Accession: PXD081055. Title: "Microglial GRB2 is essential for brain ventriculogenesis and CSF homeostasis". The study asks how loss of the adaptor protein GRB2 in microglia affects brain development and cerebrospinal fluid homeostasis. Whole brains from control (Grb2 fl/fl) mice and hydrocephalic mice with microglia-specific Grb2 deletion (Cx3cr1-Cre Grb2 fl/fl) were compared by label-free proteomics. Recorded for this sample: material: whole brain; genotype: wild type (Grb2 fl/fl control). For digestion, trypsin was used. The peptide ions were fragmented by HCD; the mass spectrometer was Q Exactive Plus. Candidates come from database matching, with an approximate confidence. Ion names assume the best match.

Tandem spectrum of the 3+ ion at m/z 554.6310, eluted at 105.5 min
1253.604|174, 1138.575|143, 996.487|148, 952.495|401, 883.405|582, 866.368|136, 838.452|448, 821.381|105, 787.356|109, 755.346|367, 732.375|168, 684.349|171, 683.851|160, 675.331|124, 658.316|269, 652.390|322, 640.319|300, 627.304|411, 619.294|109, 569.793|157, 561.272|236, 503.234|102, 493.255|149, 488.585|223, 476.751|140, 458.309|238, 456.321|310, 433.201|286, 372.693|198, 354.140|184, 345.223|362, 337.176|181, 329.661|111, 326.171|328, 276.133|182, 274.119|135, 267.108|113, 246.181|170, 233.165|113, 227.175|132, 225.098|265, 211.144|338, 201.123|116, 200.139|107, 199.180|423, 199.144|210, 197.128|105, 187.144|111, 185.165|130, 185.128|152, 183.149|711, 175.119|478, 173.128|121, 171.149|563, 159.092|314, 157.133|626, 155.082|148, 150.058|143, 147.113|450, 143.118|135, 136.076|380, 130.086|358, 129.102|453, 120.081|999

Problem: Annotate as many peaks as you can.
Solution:
- 171.149: a2
- 175.119: y1
- 838.452: y8
- 627.304: y11++
- 952.495: y9
- 345.223: y3
- 326.171: internal PLD
- 652.390: y6
- 159.092: imm W
- 458.309: y4
- 561.272: y10-NH3++
- 488.585: y13+++
- 199.144: b2
- 1253.604: y11
- 684.349: y12++ M+1
- 732.375: y13++
- 683.851: y12++
- 569.793: y10++
- 1138.575: y10
- 476.751: y9++
- 675.331: y12-NH3++

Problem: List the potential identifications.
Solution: VVPLDWNGEGHIGLR 99%